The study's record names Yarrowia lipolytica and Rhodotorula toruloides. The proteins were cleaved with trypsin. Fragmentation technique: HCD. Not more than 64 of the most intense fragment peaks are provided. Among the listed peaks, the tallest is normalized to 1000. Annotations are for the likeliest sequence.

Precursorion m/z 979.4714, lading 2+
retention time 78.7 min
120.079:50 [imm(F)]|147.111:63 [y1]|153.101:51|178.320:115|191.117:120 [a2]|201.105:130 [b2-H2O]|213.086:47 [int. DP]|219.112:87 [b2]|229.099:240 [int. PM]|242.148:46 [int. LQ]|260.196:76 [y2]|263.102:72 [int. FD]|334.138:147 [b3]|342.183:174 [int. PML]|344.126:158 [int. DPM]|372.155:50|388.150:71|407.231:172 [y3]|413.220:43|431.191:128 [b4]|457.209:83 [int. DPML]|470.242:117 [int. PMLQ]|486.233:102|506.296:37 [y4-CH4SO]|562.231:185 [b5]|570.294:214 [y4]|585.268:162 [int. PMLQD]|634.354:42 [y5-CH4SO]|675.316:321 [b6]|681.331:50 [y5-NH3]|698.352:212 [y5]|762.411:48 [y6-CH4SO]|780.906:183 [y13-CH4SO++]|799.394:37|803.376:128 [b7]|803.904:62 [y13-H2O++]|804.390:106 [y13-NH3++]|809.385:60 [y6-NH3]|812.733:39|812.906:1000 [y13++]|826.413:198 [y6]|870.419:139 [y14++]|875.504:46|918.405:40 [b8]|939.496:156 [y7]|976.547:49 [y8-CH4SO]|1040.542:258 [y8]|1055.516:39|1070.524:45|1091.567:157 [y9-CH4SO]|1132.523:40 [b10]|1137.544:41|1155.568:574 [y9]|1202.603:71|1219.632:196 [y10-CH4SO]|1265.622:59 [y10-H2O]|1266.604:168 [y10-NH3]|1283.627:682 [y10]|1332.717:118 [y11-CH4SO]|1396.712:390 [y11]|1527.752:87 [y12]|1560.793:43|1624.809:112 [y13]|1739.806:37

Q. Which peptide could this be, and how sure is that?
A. {"AFDPMLQDTLQQYM(ox)IK": "99%"}

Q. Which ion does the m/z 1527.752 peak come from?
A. At m/z 1527.752: y12, corresponding to the last 12 residues (MLQDTLQQYMIK), charge 1+.

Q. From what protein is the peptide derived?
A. FGENESH: predicted gene_7.351 protein (FGENESH: predicted gene_7.351, A0A0K3CHY0, Rhodotorula toruloides), residues 217 to 232 (shared; other genes: 1).

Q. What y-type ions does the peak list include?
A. y1, y2, y3, y4, y5, y6, y7, y8, y9, y10, y11, y12, y13 and y14.